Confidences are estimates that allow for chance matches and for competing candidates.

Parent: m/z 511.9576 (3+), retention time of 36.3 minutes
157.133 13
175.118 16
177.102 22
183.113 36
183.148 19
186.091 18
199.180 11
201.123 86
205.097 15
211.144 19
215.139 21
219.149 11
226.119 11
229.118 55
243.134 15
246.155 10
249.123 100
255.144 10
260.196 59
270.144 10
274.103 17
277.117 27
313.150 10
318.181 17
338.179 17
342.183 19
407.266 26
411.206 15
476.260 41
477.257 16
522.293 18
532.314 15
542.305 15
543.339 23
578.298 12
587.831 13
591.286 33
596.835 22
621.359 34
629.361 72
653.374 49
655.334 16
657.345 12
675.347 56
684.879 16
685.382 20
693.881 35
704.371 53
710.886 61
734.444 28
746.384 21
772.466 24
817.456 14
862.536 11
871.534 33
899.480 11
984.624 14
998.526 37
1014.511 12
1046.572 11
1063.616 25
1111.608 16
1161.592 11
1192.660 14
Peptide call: LDLESNKIVDFIK (99%)
Modified residues: none | Calculated monoisotopic mass: 1532.8450 Da | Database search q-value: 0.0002 | Precursor neutral mass: 1532.851 Da
Fragment matches: 260.196 is y2; 407.266 is y3; 522.293 is y4; 621.359 is y5; 734.444 is y6; 862.536 is y7; 1063.616 is y9; 532.314 is y9^2; 1192.660 is y10; 596.835 is y10^2; 653.374 is y11^2; 710.886 is y12^2; 229.118 is b2; 1046.572 is y9-17; 587.831 is y10-18^2; 685.382 is b12-18^2; 201.123 is a2

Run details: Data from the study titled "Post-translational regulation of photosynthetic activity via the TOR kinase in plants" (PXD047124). The biological source of the sample is Nicotiana benthamiana. Sample details: material: leaf. Digestion of the proteins employed trypsin. Instrument: Q Exactive; fragmentation: HCD.